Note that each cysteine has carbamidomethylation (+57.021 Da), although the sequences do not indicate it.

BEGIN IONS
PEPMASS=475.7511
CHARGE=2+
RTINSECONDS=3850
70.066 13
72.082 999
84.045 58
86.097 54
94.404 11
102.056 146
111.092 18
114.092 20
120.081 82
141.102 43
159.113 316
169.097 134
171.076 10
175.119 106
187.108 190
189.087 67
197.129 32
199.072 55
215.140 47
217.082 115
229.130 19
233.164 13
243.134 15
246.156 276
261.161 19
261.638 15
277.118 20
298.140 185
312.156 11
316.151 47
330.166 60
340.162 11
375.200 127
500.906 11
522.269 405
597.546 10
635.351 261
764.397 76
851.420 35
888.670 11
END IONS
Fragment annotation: 175.119 [y1 +R]; 246.156 [y2 +A]; 375.200 [y3 +E]; 522.269 [y4 +F]; 261.638 [y4^2+]; 635.351 [y5 +L]; 764.397 [y6 +E]; 851.420 [y7 +S]; 187.108 [b2 +VS]; 316.151 [b3 +E]; 229.130 [y2-17]; 169.097 [b2-18]; 298.140 [b3-18]; 159.113 [a2]; 189.087 [int. SE-28]; 199.072 [int. SE-18]; 215.140 [int. EL-28]; 217.082 [int. SE]; 233.164 [int. LF-28]; 243.134 [int. EL]; 261.161 [int. LF]; 277.118 [int. FE]; 312.156 [int. SEL-18]; 330.166 [int. SEL]; 72.082 [V immonium]; 84.045 [E-18 immonium]; 86.097 [L/I immonium]; 102.056 [E immonium]; 120.081 [F immonium]
Interpretation: VSELFEAR
Est. probability: 99%
Could also be: none in contention
Modifications: none
Formula: C42H67N11O14
Matched intensity: 95%
Cleavages seen: 7 of 7
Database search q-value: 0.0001
Source protein: Bifunctional DNA-directed RNA polymerase subunit beta-beta' (rpoBC, O25806)
Protein positions: 2650-2657
Organism: Helicobacter pylori

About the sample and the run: Recorded for this sample: organism: Helicobacter pylori. Digestion of the proteins employed trypsin.